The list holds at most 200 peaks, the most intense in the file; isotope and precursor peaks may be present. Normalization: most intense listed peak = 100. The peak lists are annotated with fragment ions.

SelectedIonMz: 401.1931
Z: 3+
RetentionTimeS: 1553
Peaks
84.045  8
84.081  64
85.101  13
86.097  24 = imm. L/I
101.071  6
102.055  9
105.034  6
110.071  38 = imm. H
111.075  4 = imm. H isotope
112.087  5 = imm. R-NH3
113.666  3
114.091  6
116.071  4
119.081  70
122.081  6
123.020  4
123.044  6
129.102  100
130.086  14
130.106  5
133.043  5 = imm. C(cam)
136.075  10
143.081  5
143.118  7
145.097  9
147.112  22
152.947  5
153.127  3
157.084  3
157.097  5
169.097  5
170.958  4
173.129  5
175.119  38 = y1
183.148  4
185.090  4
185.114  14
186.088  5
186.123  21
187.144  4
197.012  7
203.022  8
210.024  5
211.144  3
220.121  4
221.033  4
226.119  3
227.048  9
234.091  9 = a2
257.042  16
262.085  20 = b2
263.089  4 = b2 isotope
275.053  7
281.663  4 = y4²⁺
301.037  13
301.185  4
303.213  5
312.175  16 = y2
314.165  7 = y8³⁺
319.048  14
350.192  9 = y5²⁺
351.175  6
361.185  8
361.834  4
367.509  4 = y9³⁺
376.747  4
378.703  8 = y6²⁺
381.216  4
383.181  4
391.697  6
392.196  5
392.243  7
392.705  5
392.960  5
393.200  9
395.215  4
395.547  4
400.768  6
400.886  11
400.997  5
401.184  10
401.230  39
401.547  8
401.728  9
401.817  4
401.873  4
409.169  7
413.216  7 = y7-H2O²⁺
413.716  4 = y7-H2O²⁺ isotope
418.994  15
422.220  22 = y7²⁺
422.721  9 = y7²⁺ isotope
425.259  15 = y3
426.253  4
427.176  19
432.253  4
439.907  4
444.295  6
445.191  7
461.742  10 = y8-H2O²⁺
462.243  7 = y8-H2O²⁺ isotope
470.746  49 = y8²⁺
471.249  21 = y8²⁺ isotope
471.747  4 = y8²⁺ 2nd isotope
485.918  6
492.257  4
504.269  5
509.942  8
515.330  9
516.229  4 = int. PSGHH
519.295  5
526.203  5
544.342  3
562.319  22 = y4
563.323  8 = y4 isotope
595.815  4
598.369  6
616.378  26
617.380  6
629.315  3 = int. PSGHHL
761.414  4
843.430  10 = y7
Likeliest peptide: TC(cam)PSGHHLHR
Probability correct: 99%
Lower-ranked matches: -
PTMs: carbamidomethylation on C2 | Molecular formula: C49H76N20O14S | Intensity explained: 31% | Cleavages seen: 9 of 9 | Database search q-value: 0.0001 | Order not shown by the fragments: none

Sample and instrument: Species listed for the study: Homo sapiens and Mus musculus. Cleaved with trypsin. The instrument was Q Exactive.